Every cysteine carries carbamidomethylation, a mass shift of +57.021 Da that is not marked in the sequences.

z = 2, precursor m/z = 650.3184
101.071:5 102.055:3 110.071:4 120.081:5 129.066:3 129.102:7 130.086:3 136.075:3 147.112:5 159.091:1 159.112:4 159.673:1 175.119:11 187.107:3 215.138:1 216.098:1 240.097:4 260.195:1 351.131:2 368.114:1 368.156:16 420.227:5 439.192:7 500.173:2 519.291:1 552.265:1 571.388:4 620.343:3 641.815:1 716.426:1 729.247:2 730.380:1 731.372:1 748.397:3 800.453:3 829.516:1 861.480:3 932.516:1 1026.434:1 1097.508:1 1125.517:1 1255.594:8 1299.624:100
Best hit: TNFDNDIALVR and a sodium ion in place of a proton (+21.982 Da), position not fixed by the fragments - low, 40%
Neutral mass: 1298.622 Da
Fragment annotation:
1299.624	precursor
175.119	y1
120.081	F immonium
571.388	y5
800.453	y7
500.173	b4
729.247	b6
641.815	precursor-NH3 2+
1125.517	b10
216.098	b2
1026.434	b9

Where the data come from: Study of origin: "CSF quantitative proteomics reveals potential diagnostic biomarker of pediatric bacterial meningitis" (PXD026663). Sample source (organism): Homo sapiens. Conditions of this sample: material: cerebrospinal fluid. Enzyme: trypsin. The instrument used was Q Exactive. Charge deconvolution was applied to those fragments whose charge was readable.